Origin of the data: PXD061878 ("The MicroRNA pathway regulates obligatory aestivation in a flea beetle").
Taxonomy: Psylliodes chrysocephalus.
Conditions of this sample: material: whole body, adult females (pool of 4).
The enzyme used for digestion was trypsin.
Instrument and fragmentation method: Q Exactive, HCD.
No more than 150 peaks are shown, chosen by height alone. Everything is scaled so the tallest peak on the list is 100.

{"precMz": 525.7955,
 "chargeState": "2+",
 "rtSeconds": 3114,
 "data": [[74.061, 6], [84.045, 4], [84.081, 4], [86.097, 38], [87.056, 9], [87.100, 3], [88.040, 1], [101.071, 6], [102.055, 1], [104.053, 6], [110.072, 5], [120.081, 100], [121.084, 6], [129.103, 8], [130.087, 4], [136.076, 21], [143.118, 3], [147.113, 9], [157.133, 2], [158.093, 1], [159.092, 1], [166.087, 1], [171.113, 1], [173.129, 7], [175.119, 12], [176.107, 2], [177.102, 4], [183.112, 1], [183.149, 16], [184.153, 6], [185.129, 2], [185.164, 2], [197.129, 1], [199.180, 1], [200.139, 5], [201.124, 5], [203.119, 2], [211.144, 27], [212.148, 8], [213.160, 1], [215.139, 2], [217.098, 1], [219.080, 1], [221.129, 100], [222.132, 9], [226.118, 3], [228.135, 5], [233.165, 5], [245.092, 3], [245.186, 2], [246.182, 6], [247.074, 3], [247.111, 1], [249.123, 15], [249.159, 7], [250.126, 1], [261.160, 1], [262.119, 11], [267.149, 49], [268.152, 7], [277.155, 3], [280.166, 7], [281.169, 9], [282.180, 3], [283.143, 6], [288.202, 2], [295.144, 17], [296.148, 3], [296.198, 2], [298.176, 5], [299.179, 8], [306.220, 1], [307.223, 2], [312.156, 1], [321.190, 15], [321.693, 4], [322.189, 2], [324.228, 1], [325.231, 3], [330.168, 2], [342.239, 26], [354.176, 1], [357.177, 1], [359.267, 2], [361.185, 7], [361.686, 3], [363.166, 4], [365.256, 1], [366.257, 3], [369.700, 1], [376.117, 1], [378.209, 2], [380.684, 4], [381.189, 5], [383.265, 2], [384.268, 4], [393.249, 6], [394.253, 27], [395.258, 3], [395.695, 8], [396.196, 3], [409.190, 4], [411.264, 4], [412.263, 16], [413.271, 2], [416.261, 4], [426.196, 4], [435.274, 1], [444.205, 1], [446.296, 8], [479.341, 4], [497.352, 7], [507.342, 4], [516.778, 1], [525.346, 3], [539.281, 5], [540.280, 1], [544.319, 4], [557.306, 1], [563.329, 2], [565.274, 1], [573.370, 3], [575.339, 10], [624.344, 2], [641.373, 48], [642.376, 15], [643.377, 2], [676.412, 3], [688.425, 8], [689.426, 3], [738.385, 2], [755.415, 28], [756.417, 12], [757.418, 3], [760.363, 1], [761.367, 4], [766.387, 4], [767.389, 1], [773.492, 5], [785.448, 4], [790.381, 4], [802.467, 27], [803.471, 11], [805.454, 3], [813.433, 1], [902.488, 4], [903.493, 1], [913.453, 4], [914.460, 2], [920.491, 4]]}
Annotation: y1 +K = 147.113 | y2 +V = 246.182 | y3 +L = 359.267 | y4 +S = 446.296 | y5 +E = 575.339 | y6 +I = 688.425 | y7 +N = 802.467 | b2 +TF = 249.123 | b3 +N = 363.166 | y1-H2O = 129.103 | y1-NH3 = 130.087 | y3-NH3 = 342.239 | y4-NH3++ = 215.139 | y7-NH3 = 785.448 | a1 = 74.061 | a2 = 221.129 | int(IES-H2O) = 312.156 | int(IES) = 330.168 | int(NIE) = 357.177 | E-H2O immonium = 84.045 | K-NH3 immonium = 84.081 | L/I immonium = 86.097 | N immonium = 87.056 | E immonium = 102.055 | F immonium = 120.081 | L/I immonium iso1 = 87.100 | F immonium iso1 = 121.084 | a2 iso1 = 222.132 | b2 iso1 = 250.126 | y6 iso1 = 689.426 | y7 iso1 = 803.471
Possible sequences:
- TFNIESLVK: confident
Molecular formula: C48H79N11O15 | Theoretical neutral mass: 1049.5757 Da | Bond coverage: 7 of 8 | Protein: Partial AB-hydrolase lipase domain-containing protein (PSYICH_LOCUS6016, A0A9P0CMV8) | Taxon: Psylliodes chrysocephalus | Neutral mass: 1049.576 Da | Cleavage: one end was not made by the enzyme | Order not shown by the fragments: T1-F2